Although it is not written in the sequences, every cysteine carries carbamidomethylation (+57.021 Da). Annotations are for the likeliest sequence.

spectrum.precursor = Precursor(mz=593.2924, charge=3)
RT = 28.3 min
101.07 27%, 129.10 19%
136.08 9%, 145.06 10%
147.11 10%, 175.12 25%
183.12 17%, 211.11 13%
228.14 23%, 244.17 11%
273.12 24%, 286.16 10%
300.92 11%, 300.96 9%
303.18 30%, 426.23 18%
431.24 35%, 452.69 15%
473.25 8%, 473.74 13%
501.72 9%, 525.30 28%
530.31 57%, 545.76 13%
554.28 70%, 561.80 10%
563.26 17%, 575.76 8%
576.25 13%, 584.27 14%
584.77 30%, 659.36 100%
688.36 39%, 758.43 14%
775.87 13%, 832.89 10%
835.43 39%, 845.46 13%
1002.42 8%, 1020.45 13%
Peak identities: 175.12 = y1 +R; 303.18 = y2 +Q; 431.24 = y3 +Q; 530.31 = y4 +V; 659.36 = y5 +E; 758.43 = y6 +V; 845.46 = y7 +S; 775.87 = y13^2; 832.89 = y14^2 +N; 228.14 = b2 +LN; 1020.45 = b9; 286.16 = y2-17; 211.11 = b2-17; 501.72 = b9-18^2; 101.07 = immonium Q
Assignment: LNAM[Oxidation]KEDDSVEVQQR
Reliability: 0.99
Monoisotopic mass: 1776.8312 Da | Error: +13.6 ppm | Species: Brochothrix thermosphacta | Order not shown by the fragments: A3-D8

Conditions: Conditions of this sample: material: bacterial cells; medium: meat simulation medium; time: exponential growth phase. Peptides were produced with trypsin as the protease. Instrument: Q Exactive HF-X; fragmentation: HCD.